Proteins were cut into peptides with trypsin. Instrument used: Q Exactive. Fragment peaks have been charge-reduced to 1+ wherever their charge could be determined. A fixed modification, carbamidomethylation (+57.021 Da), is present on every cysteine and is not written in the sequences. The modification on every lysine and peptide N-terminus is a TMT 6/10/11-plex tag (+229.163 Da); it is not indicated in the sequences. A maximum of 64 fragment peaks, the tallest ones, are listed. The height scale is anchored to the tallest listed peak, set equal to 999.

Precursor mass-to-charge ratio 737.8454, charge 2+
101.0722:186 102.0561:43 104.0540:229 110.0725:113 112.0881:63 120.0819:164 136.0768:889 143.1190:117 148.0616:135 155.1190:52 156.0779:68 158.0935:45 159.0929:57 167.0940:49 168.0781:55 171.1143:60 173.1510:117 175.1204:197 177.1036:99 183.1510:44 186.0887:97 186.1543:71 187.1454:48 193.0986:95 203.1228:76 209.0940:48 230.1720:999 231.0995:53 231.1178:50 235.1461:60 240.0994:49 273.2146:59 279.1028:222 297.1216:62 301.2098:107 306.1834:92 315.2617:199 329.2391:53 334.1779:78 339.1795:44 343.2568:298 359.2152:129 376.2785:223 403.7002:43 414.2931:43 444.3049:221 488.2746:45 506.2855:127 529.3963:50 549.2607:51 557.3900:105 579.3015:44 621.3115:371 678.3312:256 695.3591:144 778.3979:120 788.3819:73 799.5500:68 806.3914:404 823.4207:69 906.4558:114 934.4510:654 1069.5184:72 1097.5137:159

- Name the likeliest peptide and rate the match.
    EFDGQQYVME (highly likely, 90%)

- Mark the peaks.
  {"101.07": "Q immonium", "102.06": "E immonium", "104.05": "M immonium", "120.08": "F immonium", "136.08": "Y immonium", "148.06": "y1", "158.09": "internal-GQ-CO", "186.09": "internal-GQ", "203.12": "internal-VM-CO", "230.17": "tag ion", "231.12": "internal-VM", "279.10": "y2", "359.22": "b1", "488.27": "b2-H2O", "506.29": "b2", "621.31": "b3", "678.33": "b4", "778.40": "a5", "788.38": "b5-H2O", "806.39": "b5", "906.46": "a6", "934.45": "b6", "1069.52": "a7", "1097.51": "b7"}

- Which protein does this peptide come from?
  CoA transferase subunit A (H16_A1331, Q0KC00), residues 136 to 145.